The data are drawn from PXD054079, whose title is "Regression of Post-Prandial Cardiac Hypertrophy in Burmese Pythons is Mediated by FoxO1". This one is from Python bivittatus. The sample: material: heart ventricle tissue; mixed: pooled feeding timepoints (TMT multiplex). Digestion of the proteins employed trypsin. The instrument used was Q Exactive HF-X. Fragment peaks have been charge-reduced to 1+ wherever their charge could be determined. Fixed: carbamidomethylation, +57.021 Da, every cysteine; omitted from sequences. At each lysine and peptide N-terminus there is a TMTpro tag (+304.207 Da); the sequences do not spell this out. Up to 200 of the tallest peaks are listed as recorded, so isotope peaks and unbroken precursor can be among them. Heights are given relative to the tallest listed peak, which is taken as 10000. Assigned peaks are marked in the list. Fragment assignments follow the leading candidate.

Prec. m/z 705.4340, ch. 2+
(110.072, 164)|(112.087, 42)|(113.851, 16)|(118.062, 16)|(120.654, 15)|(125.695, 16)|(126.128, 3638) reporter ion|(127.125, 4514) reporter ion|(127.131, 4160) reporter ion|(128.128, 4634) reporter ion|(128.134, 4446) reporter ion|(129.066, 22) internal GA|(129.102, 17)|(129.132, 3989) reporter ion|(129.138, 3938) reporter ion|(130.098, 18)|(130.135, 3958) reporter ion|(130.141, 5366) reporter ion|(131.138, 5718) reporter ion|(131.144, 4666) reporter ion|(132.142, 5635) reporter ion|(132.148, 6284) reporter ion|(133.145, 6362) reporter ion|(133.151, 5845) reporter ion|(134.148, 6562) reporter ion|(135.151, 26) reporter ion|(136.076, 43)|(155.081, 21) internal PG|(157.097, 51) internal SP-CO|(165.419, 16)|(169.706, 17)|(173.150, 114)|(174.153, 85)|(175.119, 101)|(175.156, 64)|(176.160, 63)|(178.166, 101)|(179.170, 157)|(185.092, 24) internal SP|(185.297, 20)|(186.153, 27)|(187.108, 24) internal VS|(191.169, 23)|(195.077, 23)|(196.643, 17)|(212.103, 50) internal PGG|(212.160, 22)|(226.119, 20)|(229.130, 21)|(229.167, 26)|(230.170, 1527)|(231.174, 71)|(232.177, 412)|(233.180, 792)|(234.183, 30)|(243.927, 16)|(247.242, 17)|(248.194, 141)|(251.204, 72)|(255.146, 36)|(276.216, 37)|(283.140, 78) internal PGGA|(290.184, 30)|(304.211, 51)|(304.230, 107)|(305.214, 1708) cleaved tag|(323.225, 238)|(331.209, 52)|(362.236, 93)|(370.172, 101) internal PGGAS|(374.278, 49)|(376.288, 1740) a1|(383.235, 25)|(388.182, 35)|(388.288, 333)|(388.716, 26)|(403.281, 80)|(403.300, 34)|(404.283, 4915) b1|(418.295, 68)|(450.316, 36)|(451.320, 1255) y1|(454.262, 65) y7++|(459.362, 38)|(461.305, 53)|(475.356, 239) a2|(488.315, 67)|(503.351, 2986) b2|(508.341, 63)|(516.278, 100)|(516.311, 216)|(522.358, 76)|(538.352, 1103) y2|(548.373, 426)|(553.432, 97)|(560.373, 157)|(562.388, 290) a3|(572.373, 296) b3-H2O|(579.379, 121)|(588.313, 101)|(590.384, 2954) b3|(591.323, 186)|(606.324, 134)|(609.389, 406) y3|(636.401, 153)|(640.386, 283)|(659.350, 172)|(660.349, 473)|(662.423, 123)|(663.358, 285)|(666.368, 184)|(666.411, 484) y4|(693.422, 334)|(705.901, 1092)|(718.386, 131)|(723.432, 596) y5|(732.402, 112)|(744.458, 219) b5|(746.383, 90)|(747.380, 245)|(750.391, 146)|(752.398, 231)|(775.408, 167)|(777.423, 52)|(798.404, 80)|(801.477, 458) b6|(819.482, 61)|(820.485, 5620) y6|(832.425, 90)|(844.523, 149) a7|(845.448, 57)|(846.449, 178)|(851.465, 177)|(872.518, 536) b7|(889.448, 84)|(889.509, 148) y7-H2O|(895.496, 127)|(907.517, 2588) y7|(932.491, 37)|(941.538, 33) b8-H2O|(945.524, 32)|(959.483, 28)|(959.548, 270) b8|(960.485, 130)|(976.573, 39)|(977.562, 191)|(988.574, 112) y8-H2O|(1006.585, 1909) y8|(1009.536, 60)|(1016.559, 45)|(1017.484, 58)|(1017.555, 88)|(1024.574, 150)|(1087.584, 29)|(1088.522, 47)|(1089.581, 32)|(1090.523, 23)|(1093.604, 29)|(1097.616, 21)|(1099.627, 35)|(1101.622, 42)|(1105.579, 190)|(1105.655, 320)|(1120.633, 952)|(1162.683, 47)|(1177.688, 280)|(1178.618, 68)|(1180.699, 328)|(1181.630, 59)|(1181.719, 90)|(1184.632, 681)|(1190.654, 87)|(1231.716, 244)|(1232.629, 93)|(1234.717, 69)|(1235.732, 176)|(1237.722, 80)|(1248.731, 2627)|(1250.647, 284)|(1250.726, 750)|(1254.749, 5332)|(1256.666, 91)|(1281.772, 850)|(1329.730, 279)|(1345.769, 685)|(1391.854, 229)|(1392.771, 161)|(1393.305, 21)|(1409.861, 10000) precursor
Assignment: VVSPGGASK
Confidence in the match: near certain, 99%
Competing matches: none close
Monoisotopic mass: 1408.8535 Da; Precursor mass error: -0.0 ppm; Cleavages seen: 8 of 8; Source protein: E3 ubiquitin-protein ligase UBR4 (UBR4, A0A9F5IM08); Taxon: Python bivittatus